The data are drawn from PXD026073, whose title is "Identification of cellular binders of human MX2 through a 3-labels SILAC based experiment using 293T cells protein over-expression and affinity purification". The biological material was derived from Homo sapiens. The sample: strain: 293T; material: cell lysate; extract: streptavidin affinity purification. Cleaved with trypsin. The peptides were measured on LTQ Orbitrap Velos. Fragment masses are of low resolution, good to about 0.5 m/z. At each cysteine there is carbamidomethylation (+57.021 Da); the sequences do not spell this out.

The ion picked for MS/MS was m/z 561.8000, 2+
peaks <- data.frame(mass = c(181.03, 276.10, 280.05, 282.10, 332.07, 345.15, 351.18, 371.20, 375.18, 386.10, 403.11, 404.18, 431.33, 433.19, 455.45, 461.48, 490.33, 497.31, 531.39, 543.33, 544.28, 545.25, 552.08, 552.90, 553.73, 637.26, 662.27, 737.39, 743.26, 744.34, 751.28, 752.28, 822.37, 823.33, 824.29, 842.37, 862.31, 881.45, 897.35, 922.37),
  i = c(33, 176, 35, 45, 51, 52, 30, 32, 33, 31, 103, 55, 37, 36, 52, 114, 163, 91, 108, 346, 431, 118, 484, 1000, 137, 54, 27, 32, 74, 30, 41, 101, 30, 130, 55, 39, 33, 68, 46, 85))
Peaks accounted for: y5++ at 276.10; b3-H2O at 282.10; y3 at 351.18; b4 at 371.20; y8-H2O++ at 403.11; y9++ at 461.48; p-H2O++ at 552.90; y6 at 637.26; y7 at 752.28; y8 at 823.33; y8 isotope at 824.29; y9 at 922.37
Candidate: LSVADSQAEAK(+4) (confident, 99%)
Modified residues: a SILAC label on K11; Calculated monoisotopic mass: 1121.5866 Da; Precursor mass error: -1.0 ppm; Explained intensity: 41%; From protein: Stalled ribosome sensor GCN1 (GCN1, Q92616); Taxon: Homo sapiens; Residues whose order the peaks leave open: L1-S2, Q7-A8, E9-K11